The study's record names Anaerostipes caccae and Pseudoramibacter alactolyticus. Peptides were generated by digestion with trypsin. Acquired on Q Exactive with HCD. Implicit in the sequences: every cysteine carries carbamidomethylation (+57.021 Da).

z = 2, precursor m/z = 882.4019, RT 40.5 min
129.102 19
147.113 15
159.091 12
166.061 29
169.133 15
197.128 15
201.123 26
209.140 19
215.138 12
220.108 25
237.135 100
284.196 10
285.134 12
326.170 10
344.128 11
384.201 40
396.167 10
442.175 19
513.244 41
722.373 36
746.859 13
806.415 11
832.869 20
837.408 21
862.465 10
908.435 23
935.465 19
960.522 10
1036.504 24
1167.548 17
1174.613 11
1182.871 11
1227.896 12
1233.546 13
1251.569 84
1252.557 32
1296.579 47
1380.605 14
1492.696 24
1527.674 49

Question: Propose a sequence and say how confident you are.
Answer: {"VHFEPMDAN(deam)GEELFK": 0.99}

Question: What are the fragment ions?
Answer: 147.113 -> y1; 722.373 -> y6; 837.408 -> y7; 908.435 -> y8; 1251.569 -> y11; 1380.605 -> y12; 1527.674 -> y13; 832.869 -> y14++; 237.135 -> b2; 384.201 -> b3; 513.244 -> b4; 129.102 -> y1-H2O; 1233.546 -> y11-H2O; 209.140 -> a2; 285.134 -> int HF; 344.128 -> int PMD

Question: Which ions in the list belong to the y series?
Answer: y1, y6, y7, y8, y11, y12, y13 and y14.

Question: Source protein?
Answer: Elongation factor G (fusA, B0MHE9, Anaerostipes caccae), residues 506 to 520.

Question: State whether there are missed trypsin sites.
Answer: Missed cleavages: none.